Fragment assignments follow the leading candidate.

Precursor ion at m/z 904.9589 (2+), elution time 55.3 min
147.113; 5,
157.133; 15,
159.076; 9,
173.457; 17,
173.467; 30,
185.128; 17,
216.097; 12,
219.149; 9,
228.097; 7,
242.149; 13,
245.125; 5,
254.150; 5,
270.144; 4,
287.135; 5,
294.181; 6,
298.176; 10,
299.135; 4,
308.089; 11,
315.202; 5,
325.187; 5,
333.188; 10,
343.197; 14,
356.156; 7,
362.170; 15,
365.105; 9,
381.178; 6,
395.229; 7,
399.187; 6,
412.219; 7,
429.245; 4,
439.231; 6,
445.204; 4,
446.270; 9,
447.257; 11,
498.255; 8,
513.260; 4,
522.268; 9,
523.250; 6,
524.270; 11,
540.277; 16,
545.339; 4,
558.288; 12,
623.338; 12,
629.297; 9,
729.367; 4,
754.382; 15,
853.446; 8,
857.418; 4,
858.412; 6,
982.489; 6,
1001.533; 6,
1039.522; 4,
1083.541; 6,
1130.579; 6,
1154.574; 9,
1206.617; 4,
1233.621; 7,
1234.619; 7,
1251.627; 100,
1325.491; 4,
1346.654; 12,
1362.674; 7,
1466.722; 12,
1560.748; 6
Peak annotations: 147.113: y1 | 294.181: y2 | 395.229: y3 | 524.270: y4 | 623.338: y5 | 754.382: y6 | 853.446: y7 | 982.489: y8 | 1083.541: y9 | 1154.574: y10 | 1251.627: y11 | 1466.722: y13 | 185.128: b2 | 242.149: b3 | 343.197: b4 | 558.288: b6 | 1233.621: y11-H2O | 325.187: b4-H2O | 412.219: b5-H2O | 540.277: b6-H2O | 157.133: a2 | 315.202: a4 | 159.076: GT internal | 216.097: SQ internal | 270.144: PAT internal | 399.187: PATE internal | 498.255: PATEV internal | 629.297: PATEVM internal | 1234.619: y11-H2O M+1
Putative IDs:
* ALGTSQPATEVMVETFK	near certain, 99%
Molecular formula: C79H129N19O27S | Calculated mass: 1807.9026 Da | Error: +0.4 ppm | Cleavages seen: 14 of 16 | Precursor neutral mass: 1807.903 Da | Residues whose order the peaks leave open: A1-L2, S5-Q6

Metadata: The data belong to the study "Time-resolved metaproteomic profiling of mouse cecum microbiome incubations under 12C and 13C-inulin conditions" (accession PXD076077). Proteolysis: trypsin. For these measurements the instrument was Orbitrap Fusion and fragmentation was done by HCD.